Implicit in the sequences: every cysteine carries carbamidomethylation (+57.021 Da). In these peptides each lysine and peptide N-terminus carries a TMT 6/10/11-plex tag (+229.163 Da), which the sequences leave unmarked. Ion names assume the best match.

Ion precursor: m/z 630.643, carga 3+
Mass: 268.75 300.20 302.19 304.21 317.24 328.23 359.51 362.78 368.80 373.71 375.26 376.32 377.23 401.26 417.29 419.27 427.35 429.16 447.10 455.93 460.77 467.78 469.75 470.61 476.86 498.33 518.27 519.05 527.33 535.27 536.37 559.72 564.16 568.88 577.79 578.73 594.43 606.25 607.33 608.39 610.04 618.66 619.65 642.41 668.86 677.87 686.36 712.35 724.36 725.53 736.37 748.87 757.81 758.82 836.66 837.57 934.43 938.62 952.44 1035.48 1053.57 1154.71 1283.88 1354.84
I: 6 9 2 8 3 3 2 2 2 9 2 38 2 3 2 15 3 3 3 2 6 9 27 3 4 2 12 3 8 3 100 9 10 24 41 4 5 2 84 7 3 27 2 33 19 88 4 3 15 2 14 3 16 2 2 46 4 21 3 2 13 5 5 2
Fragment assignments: 268.75 [y2^2], 304.21 [y3^2], 368.80 [y4^2], 376.32 [y1], 377.23 [y1 M+1], 401.26 [b2], 419.27 [y5^2 or b5^2], 467.78 [y6-H2O^2], 469.75 [b6^2], 476.86 [y6^2], 536.37 [y2], 564.16 [b3], 568.88 [b8-H2O^2], 577.79 [b8^2], 607.33 [y3], 608.39 [y3 M+1], 642.41 [b9^2], 668.86 [b10-H2O^2], 677.87 [b10^2], 724.36 [b4], 725.53 [b4 M+1], 736.37 [y4], 757.81 [b11^2], 837.57 [y5 or b5], 938.62 [b6], 952.44 [y6], 1053.57 [y7 or b7], 1154.71 [b8], 1354.84 [b10]
Peptide candidates:
* GNYCLTDTEACK 99%
PTMs: only the fixed ones; Explained intensity: 80%; Backbone bonds with an ion: 8 of 11; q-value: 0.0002; From protein: FERM domain-containing protein (PAPYR_3103, A0ABQ8UT07); Protein positions: 103-114

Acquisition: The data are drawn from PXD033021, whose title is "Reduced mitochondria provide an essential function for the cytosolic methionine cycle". Sample from Paratrimastix pyriformis. Sample conditions: material: cells; tmt channels: differential centrifugation subcellular fractions (LOPIT). Proteolysis was carried out with trypsin. For these measurements the instrument was Orbitrap Fusion and fragmentation was done by CID. The fragment scans are low resolution (about ±0.5 m/z).